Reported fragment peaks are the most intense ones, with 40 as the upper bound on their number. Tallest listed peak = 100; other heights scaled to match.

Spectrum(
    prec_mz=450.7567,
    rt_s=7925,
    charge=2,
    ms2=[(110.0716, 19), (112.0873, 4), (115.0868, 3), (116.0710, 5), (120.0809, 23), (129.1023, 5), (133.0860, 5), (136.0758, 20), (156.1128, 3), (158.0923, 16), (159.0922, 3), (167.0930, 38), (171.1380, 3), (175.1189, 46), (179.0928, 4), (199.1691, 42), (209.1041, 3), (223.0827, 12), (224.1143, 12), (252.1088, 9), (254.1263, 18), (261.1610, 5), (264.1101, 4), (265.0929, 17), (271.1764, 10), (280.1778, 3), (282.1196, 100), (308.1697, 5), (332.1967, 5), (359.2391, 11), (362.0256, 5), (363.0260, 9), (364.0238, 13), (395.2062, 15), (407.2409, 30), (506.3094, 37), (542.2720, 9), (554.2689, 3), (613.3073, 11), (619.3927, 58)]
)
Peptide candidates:
* SH[Carbamidomethyl]LFALR (likely, 75%)
Neutral mass: 899.499 Da
Annotated peaks: 282.1196 [b2] | 619.3927 [y5] | 175.1189 [y1] | 506.3094 [y4] | 407.2409 [y6²⁺] | 120.0809 [immonium F] | 110.0716 [immonium H] | 254.1263 [a2] | 158.0923 [y1-NH3] | 395.2062 [b3] | 359.2391 [y3] | 613.3073 [b5] | 271.1764 [y2-NH3] | 542.2720 [b4] | 332.1967 [int(LFA)] | 261.1610 [int(LF)] | 308.1697 [int(H[Carbamidomethyl]L)] | 112.0873 [immonium R-NH3] | 264.1101 [b2-H2O] | 280.1778 [int(H[Carbamidomethyl]L-CO)]

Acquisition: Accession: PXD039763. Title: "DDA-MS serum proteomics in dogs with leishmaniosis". Derived from Canis lupus familiaris. Experimental condition: material: serum; extract: SCX elution 100 mM NH4HCO3. The peptides result from digestion with trypsin. Recorded on Q Exactive.